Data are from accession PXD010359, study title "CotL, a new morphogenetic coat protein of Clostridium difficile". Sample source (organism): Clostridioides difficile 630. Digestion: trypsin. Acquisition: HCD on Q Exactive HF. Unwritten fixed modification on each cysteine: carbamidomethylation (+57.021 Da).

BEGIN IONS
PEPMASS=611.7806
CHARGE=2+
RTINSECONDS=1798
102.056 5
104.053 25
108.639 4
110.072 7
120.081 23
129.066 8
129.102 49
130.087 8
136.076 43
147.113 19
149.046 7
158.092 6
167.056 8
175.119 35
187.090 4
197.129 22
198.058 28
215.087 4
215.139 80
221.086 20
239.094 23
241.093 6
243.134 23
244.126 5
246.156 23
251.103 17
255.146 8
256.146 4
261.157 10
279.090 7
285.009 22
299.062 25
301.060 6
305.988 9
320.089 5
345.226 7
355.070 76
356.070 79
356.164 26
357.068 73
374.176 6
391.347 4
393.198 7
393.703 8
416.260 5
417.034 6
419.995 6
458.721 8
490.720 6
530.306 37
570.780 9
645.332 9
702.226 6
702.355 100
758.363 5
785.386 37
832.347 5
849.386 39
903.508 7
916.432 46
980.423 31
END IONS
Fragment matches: 102.056 (a1+) | 104.053 (imm. M) | 158.092 (y1-NH3+) | 175.119 (y1+) | 215.139 (a2+) | 243.134 (b2+) | 246.156 (y2+) | 320.089 (int M[Oxidation]GD) | 345.226 (y3+) | 356.164 (b3-H2O+) | 374.176 (b3+) | 416.260 (y4+) | 458.721 (y9-CH4SO++) | 490.720 (y9++) | 530.306 (y5+) | 645.332 (y6+) | 702.355 (y7+) | 785.386 (y8-CH4SO+) | 849.386 (y8+) | 916.432 (y9-CH4SO+) | 980.423 (y9+)
Rank 1: EIMM[Oxidation]GDNAVAR
Estimated probability: 0.99
Elemental formula: C48H83N15O18S2 | Calculated mass: 1221.5482 Da | Mass error: -1.3 ppm | From protein: Phosphopentomutase (deoB, Q18B86) | Protein's organism: Clostridioides difficile | Precursor neutral mass: 1221.547 Da